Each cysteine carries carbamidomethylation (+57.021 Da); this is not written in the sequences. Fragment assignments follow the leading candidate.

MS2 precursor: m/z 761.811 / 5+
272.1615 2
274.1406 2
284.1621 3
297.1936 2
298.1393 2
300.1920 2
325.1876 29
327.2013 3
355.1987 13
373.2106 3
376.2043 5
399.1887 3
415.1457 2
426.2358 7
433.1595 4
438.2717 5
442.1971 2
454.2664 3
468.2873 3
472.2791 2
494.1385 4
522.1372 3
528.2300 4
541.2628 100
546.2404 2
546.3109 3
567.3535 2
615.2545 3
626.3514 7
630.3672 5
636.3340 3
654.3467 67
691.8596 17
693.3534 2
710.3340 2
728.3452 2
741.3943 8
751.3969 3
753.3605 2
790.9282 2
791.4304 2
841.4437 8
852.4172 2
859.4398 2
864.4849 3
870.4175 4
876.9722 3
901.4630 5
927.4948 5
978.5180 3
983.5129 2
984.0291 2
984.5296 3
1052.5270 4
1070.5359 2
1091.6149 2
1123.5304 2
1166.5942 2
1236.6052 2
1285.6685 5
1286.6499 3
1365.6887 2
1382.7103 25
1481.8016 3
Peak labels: y5 630.37 | y12²⁺ 691.86 | y13²⁺ 741.39 | y14²⁺ 790.93 | y14²⁺ M+1 791.43 | y15²⁺ 841.44 | y16²⁺ 876.97 | y17²⁺ 927.49 | y18²⁺ 984.03 | y18²⁺ M+1 984.53 | y11 1285.67 | y12-NH3 1365.69 | y12 1382.71
Plausible peptides:
1. (ac)-VGSAADIPINISETDLSLLTATVVPPSGREEPCLLK 90%
Theoretical neutral mass: 3803.9867 Da; Protein match: Filamin-A (FLNA, P21333); Species: Homo sapiens

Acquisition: Sample: Homo sapiens. Sample conditions: material: cell line; strain: CAOV3. The protein sample was treated with trypsin for digestion. Fragmentation = HCD.